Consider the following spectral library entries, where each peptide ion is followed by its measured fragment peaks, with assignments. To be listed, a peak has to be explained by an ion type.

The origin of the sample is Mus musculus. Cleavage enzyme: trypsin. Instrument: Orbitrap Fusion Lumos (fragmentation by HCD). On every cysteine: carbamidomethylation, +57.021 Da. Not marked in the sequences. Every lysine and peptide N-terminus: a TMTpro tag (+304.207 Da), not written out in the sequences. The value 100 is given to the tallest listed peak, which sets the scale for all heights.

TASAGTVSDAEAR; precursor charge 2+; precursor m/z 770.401
[175.1188, 27] (y1), [246.1561, 57] (y2), [305.2145, 62] (whole tag), [406.2624, 14] (b1),
[446.2364, 100] (y4), [561.2605, 10] (y5), [793.4349, 25] (b6), [905.4275, 16] (y9),
[1063.4985, 13] (y11), [1094.5643, 12] (b9), [1134.5455, 13] (y12), [1294.6354, 12] (b11)
Confidence: very strong, 99%

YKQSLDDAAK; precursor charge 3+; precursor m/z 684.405
[305.2145, 52] (whole tag), [451.3199, 87] (y1), [468.2779, 45] (b1), [514.8248, 19] (b3²⁺),
[522.3574, 52] (y2), [558.3418, 40] (b4²⁺), [593.3950, 100] (y3), [672.3957, 33] (b6²⁺),
[708.4240, 64] (y4), [729.9090, 64] (b7²⁺), [765.4263, 24] (b8²⁺), [792.4666, 18] (y9²⁺),
[800.9453, 24] (b9²⁺), [823.4495, 40] (y5), [1023.5642, 33] (y7)
Confidence: very strong, 99%

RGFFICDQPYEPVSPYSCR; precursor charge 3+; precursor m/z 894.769
[136.0752, 4] (Y immonium), [169.1336, 7] (int(PV-CO)), [175.1187, 8] (y1), [197.1282, 6] (int(PV)),
[233.1284, 19] (int(PY-CO)), [261.1237, 14] (int(PY)), [284.1606, 4] (int(PVS)), [293.1130, 3] (int(YE)),
[305.2144, 4] (whole tag), [318.1235, 3] (y2-NH3), [348.1540, 4] (int(SPY)), [390.1659, 10] (int(PYE)),
[405.1549, 4] (y3-NH3), [406.7401, 5] (b4²⁺), [422.1809, 3] (y3), [543.2979, 5] (b6²⁺),
[600.8116, 86] (b7²⁺), [648.3788, 4] (b3-NH3), [664.8411, 47] (b8²⁺), [665.2716, 10] (y5-NH3),
[682.2982, 21] (y5), [713.3694, 12] (b9²⁺), [752.3035, 5] (y6-NH3), [769.3305, 25] (y6),
[794.8975, 10] (b10²⁺), [795.4482, 6] (b4-NH3), [812.4755, 4] (b4), [859.4198, 13] (b11²⁺),
[868.3970, 9] (y7), [897.5650, 5] (a5), [907.9481, 4] (b12²⁺), [908.5312, 5] (b5-NH3),
[925.5510, 3] (b5), [948.4274, 4] (y8-NH3), [965.4514, 100] (y8), [1076.4802, 6] (y9-H2O),
[1094.4935, 21] (y9), [1183.5907, 5] (b7-NH3), [1200.6160, 37] (b7), [1257.5553, 13] (y10),
[1300.6835, 4] (a8), [1328.6757, 14] (b8), [1354.6082, 25] (y11), [1465.6359, 10] (y12-NH3),
[1482.6747, 9] (y12)
Confidence: very strong, 99%